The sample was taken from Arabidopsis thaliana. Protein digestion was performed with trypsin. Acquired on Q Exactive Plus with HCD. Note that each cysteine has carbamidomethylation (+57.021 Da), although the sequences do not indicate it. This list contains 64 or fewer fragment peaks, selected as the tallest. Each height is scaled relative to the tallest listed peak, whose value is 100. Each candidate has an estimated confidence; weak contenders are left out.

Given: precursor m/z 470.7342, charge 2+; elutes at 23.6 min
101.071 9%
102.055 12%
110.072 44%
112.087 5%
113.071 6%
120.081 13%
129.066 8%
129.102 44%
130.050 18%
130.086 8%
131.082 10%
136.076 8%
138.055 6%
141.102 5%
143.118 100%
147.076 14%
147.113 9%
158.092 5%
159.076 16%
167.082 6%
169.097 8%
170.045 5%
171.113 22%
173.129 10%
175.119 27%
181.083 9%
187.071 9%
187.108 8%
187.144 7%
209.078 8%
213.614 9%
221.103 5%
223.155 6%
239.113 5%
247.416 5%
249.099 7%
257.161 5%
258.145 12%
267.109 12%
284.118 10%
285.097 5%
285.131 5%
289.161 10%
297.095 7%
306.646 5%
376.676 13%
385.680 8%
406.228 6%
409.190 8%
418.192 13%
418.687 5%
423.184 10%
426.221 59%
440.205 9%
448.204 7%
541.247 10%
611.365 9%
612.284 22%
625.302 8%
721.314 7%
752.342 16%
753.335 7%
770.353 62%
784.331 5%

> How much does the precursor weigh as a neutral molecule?
By the relation M = (m/z − 1.00728) × 2, M is 939.454 Da.

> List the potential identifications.
AVGTADHNR (very high)

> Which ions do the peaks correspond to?
- imm H, 110.072
- imm R-NH3, 112.087
- GT-CO internal, 131.082
- a2, 143.118
- y1-NH3, 158.092
- GT internal, 159.076
- b2, 171.113
- y1, 175.119
- AD internal, 187.071
- VGT internal, 258.145
- y2, 289.161
- y5++, 306.646
- y7-H2O++, 376.676
- y7++, 385.680
- y3-NH3, 409.190
- y3, 426.221
- y4, 541.247
- y5, 612.284
- y7-H2O, 752.342
- y7, 770.353

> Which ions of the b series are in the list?
b2.

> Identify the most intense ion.
m/z 143.118 is a2: the first 2 residues (AV), charge 1+, minus CO.

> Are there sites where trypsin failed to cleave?
Missed sites: 0.

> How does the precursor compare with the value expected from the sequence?
m/z calculated: 470.7334. Resulting error: +1.7 ppm.